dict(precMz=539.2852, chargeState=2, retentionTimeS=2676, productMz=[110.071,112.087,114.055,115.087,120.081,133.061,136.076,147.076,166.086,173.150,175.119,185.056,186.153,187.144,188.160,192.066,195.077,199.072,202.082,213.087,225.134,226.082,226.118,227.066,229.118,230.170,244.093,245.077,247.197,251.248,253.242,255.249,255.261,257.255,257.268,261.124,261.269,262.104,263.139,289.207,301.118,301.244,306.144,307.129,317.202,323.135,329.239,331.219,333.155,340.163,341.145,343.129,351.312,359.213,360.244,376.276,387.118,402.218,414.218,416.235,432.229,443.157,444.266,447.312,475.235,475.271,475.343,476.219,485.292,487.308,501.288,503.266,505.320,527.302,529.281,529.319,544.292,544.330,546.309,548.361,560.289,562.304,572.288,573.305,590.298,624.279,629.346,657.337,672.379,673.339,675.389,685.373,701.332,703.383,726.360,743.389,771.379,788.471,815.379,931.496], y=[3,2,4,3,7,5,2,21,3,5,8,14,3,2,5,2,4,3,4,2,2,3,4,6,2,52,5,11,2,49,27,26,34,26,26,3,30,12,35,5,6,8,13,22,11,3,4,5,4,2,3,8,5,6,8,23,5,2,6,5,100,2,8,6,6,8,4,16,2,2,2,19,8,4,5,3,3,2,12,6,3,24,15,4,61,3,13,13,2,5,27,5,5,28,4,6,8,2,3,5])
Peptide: [TMT6plex]-EGSSLLDQ (99%)
Modifications: a TMT 6/10/11-plex tag on the N-terminus | Formula: C42[13C]4H77N10[15N]O18 | Cleavages seen: 7 of 7 | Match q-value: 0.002 | Taxon: Pisum sativum | Order taken from the database: none
Matched peaks: 147.076 = y1+ | 230.170 = tag ion | 244.093 = y2-H2O+ | 245.077 = y2-NH3+ | 262.104 = y2+ | 331.219 = a1+ | 359.213 = b1+ | 416.235 = b2+ | 475.271 = a3+ | 503.266 = b3+ | 562.304 = a4+ | 572.288 = b4-H2O+ | 590.298 = b4+ | 675.389 = a5+ | 685.373 = b5-H2O+ | 703.383 = b5+ | 931.496 = b7+

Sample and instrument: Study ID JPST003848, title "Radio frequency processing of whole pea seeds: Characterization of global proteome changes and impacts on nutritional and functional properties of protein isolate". Taxonomy: Lathyrus oleraceus subsp. oleraceus. Sample details: material: seed protein isolate. For digestion, trypsin was used. Run on Q Exactive.